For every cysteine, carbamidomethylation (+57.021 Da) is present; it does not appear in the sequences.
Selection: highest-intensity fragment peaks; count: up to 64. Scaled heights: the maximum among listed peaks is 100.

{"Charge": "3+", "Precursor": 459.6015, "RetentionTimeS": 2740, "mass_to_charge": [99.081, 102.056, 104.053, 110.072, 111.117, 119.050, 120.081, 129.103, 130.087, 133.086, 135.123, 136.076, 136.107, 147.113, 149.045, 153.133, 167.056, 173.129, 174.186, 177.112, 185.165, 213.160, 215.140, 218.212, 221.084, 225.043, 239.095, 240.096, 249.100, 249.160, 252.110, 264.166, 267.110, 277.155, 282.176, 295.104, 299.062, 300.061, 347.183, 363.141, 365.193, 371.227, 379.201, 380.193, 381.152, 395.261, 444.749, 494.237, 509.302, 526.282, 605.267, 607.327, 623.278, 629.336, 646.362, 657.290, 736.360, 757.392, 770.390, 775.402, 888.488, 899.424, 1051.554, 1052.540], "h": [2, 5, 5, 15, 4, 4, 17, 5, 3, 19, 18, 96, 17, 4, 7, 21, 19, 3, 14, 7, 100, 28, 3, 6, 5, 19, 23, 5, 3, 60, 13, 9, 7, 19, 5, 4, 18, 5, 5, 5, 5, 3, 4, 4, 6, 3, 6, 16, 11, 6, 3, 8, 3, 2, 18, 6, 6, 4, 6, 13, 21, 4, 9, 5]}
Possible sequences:
* LVLYLEHNLEK[+6.0201]	very high, 99%
Precursor error: +1.4 ppm
Explained intensity: 69%
Bonds covered: 9 of 10
Neutral mass: 1375.783 Da
Matched peaks: 102.06 is imm E, 110.07 is imm H, 135.12 is y1-H2O, 136.08 is imm Y, 136.11 is y1-NH3, 153.13 is y1, 185.17 is a2, 213.16 is b2, 249.10 is int. EH-H2O, 249.16 is int. LY-CO, 252.11 is int. HN, 264.17 is y2-H2O, 267.11 is int. EH, 277.16 is int. LY, 282.18 is y2, 363.14 is int. EHN-H2O, 365.19 is int. HNL, 379.20 is y6-H2O 2+, 380.19 is int. LEH, 381.15 is int. EHN, 395.26 is y3, 444.75 is y7 2+, 494.24 is int. LEHN, 509.30 is y4, 526.28 is y8 2+, 629.34 is y5-NH3, 646.36 is y5, 757.39 is y6-H2O, 775.40 is y6, 888.49 is y7, 1051.55 is y8

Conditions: Species of origin: Mus musculus. Proteins were cut into peptides with trypsin. Fragmentation by HCD.